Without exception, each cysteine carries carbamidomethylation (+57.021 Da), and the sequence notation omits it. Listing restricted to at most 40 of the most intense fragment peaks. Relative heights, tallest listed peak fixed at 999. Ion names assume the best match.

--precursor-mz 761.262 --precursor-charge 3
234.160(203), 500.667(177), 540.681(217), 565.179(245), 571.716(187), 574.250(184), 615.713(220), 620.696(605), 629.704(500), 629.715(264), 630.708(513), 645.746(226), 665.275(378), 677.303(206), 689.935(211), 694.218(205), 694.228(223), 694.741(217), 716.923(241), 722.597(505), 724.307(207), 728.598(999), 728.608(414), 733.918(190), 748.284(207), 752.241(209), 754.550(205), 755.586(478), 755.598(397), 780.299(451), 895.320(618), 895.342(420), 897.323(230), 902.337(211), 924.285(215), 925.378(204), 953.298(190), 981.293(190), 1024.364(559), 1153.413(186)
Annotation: 728.598 parent-H3PO4³⁺ | 895.320 y9 | 620.696 b10-H2O²⁺ | 1024.364 y10 | 629.704 b10²⁺ | 755.586 parent-NH3³⁺ | 780.299 y8 | 665.275 y7 | 565.179 b9²⁺ | 694.228 b11²⁺ | 924.285 b15²⁺ | 902.337 b8-H3PO4 | 981.293 b17²⁺ | 1153.413 y11 | 500.667 b8²⁺
Peptide call: GKHS[Phospho]LDS[Phospho]DEEEDDDDGGSSK
Certainty: probable
Molecular formula: C81H126N24O49P2 | Calculated monoisotopic mass: 2280.7581 Da | Share of listed intensity explained: 48% | Neutral mass: 2280.764 Da

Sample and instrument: The sample derives from Homo sapiens. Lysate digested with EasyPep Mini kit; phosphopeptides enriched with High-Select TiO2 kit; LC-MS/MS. Experimental condition: strain: HEK293T; material: cell lysate; extract: TiO2 phosphopeptide enrichment. Cleavage enzyme: trypsin.